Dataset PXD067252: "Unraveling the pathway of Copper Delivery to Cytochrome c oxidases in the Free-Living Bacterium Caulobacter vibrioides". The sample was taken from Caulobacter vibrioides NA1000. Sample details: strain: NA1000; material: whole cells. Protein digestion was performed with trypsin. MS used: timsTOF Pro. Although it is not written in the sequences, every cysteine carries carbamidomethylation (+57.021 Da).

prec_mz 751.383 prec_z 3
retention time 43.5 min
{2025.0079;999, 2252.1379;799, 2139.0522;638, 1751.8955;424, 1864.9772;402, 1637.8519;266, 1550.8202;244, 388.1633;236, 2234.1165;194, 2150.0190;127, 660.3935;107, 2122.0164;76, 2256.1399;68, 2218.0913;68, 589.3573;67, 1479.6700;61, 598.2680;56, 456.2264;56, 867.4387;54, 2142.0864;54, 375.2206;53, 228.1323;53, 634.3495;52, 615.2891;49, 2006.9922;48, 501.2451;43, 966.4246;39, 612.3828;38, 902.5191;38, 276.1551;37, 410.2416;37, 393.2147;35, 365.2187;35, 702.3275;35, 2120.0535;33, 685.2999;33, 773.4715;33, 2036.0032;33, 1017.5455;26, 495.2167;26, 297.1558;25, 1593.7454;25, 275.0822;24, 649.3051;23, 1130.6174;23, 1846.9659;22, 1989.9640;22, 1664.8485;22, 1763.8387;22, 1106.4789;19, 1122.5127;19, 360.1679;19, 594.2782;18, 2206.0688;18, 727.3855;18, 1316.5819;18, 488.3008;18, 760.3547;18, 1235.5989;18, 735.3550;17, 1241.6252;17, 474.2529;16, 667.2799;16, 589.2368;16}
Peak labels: 276.1551 [y2 +EK], 375.2206 [y3 +V], 488.3008 [y4 +I], 589.3573 [y5 +T], 660.3935 [y6 +A], 773.4715 [y7 +I], 902.5191 [y8 +E], 1017.5455 [y9 +D], 1130.6174 [y10 +L], 634.3495 [y11^2 +H], 727.3855 [y12^2 +W], 1550.8202 [y13 +P], 1637.8519 [y14 +S], 1751.8955 [y15 +N], 1864.9772 [y16 +L], 2025.0079 [y17 +C], 2139.0522 [y18 +N], 228.1323 [b2 +IN], 388.1633 [b3 +C], 501.2451 [b4 +L], 615.2891 [b5 +N], 702.3275 [b6 +S], 1122.5127 [b9 +PWH], 1235.5989 [b10 +L], 1479.6700 [b12 +DE], 867.4387 [y15-H2O^2], 1846.9659 [y16-H2O], 2006.9922 [y17-H2O], 2122.0164 [y18-NH3], 598.2680 [b5-NH3], 685.2999 [b6-NH3], 360.1679 [a3], 2252.1379 [prec], 275.0822 [int. NC], 495.2167 [int. HLDE], 649.3051 [int. PWHLD]
Best candidate: INCLNSPWHLDEIATIVEK (prob. 0.99)
Intensity explained: 82%
From protein: Citrate lyase beta subunit (CCNA_03094, A0A0H3CAR4)
Protein positions: 97-115